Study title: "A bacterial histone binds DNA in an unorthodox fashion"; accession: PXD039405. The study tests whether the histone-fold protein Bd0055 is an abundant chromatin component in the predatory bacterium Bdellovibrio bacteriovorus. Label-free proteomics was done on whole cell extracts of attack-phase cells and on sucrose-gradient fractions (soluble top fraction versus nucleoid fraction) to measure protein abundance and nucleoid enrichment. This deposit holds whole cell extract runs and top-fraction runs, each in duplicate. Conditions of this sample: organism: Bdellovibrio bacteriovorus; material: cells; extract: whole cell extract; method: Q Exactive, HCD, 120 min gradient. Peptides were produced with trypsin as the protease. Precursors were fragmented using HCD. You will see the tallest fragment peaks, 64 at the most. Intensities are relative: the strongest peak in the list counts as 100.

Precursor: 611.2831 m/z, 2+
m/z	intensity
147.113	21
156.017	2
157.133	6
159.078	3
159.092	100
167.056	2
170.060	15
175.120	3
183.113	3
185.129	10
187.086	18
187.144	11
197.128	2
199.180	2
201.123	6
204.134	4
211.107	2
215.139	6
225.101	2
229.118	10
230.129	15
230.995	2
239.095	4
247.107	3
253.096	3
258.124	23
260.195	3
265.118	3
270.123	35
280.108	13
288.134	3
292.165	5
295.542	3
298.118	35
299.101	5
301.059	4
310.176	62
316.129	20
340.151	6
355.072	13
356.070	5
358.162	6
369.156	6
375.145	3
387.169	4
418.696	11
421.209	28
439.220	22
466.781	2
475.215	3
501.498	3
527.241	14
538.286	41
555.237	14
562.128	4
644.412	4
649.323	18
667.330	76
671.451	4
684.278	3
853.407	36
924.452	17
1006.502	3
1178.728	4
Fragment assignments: {"147.113": "y1 +K", "310.176": "y2 +Y", "439.220": "y3 +E", "538.286": "y4 +V", "667.330": "y5 +E", "853.407": "y6 +W", "924.452": "y7 +A", "298.118": "b2 +(pyro)-QW", "369.156": "b3 +A", "555.237": "b4 +W", "684.278": "b5 +E", "292.165": "y2-H2O", "421.209": "y3-H2O", "649.323": "y5-H2O", "418.696": "y6-NH3^2+", "280.108": "b2-H2O", "270.123": "a2", "527.241": "a4", "201.123": "int. EV-CO", "211.107": "int. EV-H2O", "229.118": "int. EV", "230.129": "int. WA-CO", "258.124": "int. WA", "288.134": "int. WE-CO", "316.129": "int. WE", "340.151": "int. EVE-H2O", "358.162": "int. EVE", "387.169": "int. AWE", "159.092": "imm W"}
First choice: (pyro)-QWAWEVEYK
Confidence: confident, 99%
Mods: cyclisation to pyroglutamate on the N-terminus
Calculated mass: 1220.5502 Da
Stretches of unproven order: Q1-W2